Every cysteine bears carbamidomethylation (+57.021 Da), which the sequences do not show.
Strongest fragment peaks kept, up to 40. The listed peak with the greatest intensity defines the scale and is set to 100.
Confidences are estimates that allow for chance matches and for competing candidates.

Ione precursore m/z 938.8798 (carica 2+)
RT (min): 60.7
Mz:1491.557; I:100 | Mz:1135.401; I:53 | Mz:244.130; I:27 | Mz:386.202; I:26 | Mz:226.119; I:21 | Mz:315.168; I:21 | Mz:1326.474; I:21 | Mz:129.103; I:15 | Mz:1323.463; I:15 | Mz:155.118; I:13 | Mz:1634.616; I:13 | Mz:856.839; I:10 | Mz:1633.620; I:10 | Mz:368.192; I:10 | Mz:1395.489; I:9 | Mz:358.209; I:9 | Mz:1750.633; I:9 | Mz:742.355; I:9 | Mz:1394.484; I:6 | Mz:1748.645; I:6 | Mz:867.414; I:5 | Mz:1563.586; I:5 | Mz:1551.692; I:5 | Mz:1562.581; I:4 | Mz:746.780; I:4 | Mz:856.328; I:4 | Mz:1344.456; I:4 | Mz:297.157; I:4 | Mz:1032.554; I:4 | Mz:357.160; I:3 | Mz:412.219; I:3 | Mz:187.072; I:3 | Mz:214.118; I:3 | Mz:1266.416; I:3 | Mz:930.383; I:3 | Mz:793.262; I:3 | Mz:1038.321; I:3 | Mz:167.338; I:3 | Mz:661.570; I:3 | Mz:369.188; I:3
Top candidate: KDAAPAGMPGGMGGMGGMDF with a sodium ion in place of a proton (+21.982 Da) (unlocalised) (prob. 0.90)
Protein match: Chaperonin GroEL (groEL, P0CB35)
Organism: Brucella abortus
Precursor neutral mass: 1875.745 Da
Ion assignments:
Mz:1491.557; I:100; ion:y16 | Mz:1135.401; I:53; ion:y12 | Mz:244.130; I:27; ion:b2 | Mz:386.202; I:26; ion:b4 | Mz:226.119; I:21; ion:b2-H2O | Mz:315.168; I:21; ion:b3 | Mz:1326.474; I:21; ion:none | Mz:129.103; I:15; ion:none | Mz:1323.463; I:15; ion:y14 | Mz:155.118; I:13; ion:none | Mz:1634.616; I:13; ion:y18 13C | Mz:856.839; I:10; ion:none | Mz:1633.620; I:10; ion:y18 | Mz:368.192; I:10; ion:b4-H2O | Mz:1395.489; I:9; ion:y15 13C | Mz:358.209; I:9; ion:a4 | Mz:1750.633; I:9; ion:none | Mz:742.355; I:9; ion:b8 | Mz:1394.484; I:6; ion:y15 | Mz:1748.645; I:6; ion:y19 | Mz:867.414; I:5; ion:none | Mz:1563.586; I:5; ion:y17 13C | Mz:1551.692; I:5; ion:none | Mz:1562.581; I:4; ion:y17 | Mz:746.780; I:4; ion:none | Mz:856.328; I:4; ion:b19++ | Mz:1344.456; I:4; ion:none | Mz:297.157; I:4; ion:b3-H2O | Mz:1032.554; I:4; ion:none | Mz:357.160; I:3; ion:int PAGM | Mz:412.219; I:3; ion:none | Mz:187.072; I:3; ion:int DA | Mz:214.118; I:3; ion:none | Mz:1266.416; I:3; ion:y13 | Mz:930.383; I:3; ion:none | Mz:793.262; I:3; ion:y8 | Mz:1038.321; I:3; ion:none | Mz:167.338; I:3; ion:none | Mz:661.570; I:3; ion:none | Mz:369.188; I:3; ion:none

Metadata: The sample originates from Brucella abortus. Conditions of this sample: strain: 104-M; material: cells. For digestion, trypsin was used. Analysis was carried out on Q Exactive.